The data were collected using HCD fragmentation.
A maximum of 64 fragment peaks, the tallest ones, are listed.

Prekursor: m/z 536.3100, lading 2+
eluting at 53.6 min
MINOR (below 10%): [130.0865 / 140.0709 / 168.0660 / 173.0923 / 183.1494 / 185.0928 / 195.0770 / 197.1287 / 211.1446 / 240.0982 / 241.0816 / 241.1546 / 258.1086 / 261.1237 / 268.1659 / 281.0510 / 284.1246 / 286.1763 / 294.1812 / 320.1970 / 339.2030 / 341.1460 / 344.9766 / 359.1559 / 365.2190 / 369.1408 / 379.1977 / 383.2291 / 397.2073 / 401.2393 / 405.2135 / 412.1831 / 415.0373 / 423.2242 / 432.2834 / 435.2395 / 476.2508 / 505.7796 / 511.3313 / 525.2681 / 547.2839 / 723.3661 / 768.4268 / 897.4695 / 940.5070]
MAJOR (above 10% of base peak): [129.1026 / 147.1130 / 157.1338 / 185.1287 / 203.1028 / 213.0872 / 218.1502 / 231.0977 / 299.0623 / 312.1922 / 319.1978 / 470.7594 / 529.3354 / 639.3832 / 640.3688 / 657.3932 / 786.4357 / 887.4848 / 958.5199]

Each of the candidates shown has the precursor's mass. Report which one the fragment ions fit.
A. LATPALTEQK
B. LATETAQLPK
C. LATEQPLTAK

Final answer: C, LATEQPLTAK. b and y ion matches: 7 for A, 7 for B and 11 for C.

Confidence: strong, 90%
Explained peaks: 129.1026: y1-H2O | 130.0865: y1-NH3 | 147.1130: y1 | 157.1338: a2 | 173.0923: int AT | 183.1494: int PL-CO | 185.1287: b2 | 203.1028: int TE-CO | 211.1446: int PL | 213.0872: int TE-H2O | 218.1502: y2 | 231.0977: int TE | 240.0982: int EQ-H2O | 258.1086: int EQ | 268.1659: b3-H2O | 286.1763: b3 | 294.1812: int PLT-H2O | 312.1922: int PLT | 319.1978: y3 | 320.1970: y6-H2O²⁺ | 339.2030: int QPL | 341.1460: int TEQ-H2O | 359.1559: int TEQ | 383.2291: int PLTA | 397.2073: b4-H2O | 432.2834: y4 | 435.2395: y8-H2O²⁺ | 470.7594: y9-H2O²⁺ | 525.2681: b5-H2O | 529.3354: y5 | 639.3832: y6-H2O | 640.3688: y6-NH3 | 657.3932: y6 | 768.4268: y7-H2O | 786.4357: y7 | 887.4848: y8 | 940.5070: y9-H2O | 958.5199: y9